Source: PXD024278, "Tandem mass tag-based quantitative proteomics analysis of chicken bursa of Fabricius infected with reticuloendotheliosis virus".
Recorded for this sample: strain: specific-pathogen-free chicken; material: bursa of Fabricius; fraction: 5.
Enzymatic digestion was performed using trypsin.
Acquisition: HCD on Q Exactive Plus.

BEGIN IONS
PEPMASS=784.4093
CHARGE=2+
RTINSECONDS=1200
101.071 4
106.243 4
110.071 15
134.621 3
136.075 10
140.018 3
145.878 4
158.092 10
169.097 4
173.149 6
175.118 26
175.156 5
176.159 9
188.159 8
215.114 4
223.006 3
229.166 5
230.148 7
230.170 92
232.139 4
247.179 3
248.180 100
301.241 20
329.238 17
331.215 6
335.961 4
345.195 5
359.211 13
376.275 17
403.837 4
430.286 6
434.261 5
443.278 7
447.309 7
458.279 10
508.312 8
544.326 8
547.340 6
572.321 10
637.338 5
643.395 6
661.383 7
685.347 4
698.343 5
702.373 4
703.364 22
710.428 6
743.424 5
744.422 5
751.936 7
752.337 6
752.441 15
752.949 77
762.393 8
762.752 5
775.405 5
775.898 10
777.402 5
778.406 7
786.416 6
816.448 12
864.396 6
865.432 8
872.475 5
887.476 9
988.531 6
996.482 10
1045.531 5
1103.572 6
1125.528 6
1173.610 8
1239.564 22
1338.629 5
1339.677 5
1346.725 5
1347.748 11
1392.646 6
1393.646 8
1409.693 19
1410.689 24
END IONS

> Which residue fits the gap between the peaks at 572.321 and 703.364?
They sit 131.043 apart, and that matches methionine (M) (residue mass 131.040).

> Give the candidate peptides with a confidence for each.
1. [+229.1629]-VNEMIATGQYGR [99%]

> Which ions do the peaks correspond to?
175.118: y1, 232.139: y2, 996.482: y9, 1125.528: y10, 1239.564: y11, 329.238: b1, 443.278: b2, 572.321: b3, 703.364: b4, 816.448: b5, 887.476: b6, 988.531: b7, 1173.610: b9, 158.092: y1-NH3, 215.114: y2-NH3, 685.347: b4-H2O, 301.241: a1, 544.326: a3, 775.405: p-H2O++, 775.898: p-NH3++, 101.071: immonium Q, 136.075: immonium Y, 230.170: tag ion